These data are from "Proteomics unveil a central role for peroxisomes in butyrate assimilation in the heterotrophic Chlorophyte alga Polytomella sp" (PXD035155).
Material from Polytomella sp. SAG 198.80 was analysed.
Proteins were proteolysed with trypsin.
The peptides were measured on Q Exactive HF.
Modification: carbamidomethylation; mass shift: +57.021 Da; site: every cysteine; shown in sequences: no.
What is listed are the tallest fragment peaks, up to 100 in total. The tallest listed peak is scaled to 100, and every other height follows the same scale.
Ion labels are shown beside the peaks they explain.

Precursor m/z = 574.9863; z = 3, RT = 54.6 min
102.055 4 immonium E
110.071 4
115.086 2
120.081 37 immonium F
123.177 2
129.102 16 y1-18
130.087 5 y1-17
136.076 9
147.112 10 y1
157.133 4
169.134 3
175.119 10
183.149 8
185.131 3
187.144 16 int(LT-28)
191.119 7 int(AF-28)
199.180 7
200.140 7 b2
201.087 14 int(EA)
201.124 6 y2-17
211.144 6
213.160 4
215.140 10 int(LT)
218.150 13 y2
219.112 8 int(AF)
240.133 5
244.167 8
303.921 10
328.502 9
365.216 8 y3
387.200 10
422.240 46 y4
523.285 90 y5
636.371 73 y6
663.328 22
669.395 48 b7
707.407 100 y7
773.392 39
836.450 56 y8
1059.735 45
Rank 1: AKLGVEAFAEALTGFAK 0.99
Chemical formula: C80H127N19O23; Monoisotopic mass: 1721.9352 Da; Mass error: +1.1 ppm; Share of listed intensity explained: 73%; Backbone bonds with an ion: 10 of 16; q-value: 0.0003; Precursor neutral mass: 1721.937 Da